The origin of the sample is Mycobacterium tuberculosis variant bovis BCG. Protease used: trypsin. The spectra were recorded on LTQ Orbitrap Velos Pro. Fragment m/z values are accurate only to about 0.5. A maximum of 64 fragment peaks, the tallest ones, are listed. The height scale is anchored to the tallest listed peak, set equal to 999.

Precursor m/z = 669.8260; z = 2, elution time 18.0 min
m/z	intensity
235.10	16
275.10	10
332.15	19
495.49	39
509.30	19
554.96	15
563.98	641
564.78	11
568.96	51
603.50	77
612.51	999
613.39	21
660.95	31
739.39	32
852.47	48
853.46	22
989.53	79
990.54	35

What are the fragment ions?
509.30: y4; 739.39: y6 +TE; 852.47: y7 +I; 989.53: y8 +H; 495.49: y8++; 563.98: y9++ +H; 612.51: y10++ +P; 603.50: y10-H2O++; 332.15: b3-H2O; 660.95: precursor-H2O++; 853.46: y7 isotope; 990.54: y8 isotope

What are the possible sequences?
* DPHHITEAQYK, 99%

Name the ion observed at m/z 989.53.
m/z 989.53 = y8; the last 8 residues (HITEAQYK), charge 1+.